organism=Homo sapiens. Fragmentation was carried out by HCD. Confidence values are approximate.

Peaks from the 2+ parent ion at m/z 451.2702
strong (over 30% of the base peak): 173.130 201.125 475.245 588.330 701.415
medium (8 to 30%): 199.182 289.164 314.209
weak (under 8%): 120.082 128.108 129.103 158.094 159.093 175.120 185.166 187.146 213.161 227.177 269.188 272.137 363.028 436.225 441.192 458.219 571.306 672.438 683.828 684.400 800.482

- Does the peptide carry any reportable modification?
  None.

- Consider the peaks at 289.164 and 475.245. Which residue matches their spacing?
  The distance between the peaks is 186.081, which fits the residue mass of tryptophan (W), 186.079.

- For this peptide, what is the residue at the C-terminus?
  Arginine (R)

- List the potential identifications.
  TVLLWGGR
Estimated probability: 99%
Other possibilities: none in contention

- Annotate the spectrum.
  158.094 y1-NH3; 159.093 imm. W; 173.130 a2; 175.120 y1; 185.166 VL-CO internal; 199.182 LL-CO internal; 201.125 b2; 213.161 VL internal; 227.177 LL internal; 272.137 y3-NH3; 289.164 y3; 314.209 b3; 458.219 y4-NH3; 475.245 y4; 571.306 y5-NH3; 588.330 y5; 701.415 y6; 800.482 y7

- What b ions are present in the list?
  b2 and b3.

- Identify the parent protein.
  Kelch domain-containing protein 3 (KLHDC3, Q9BQ90), residues 88 to 95.

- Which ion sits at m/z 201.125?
  m/z 201.125 = b2; the first 2 residues (TV), charge 1+.

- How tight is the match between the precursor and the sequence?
  Computed m/z 451.2663, giving +8.5 ppm error.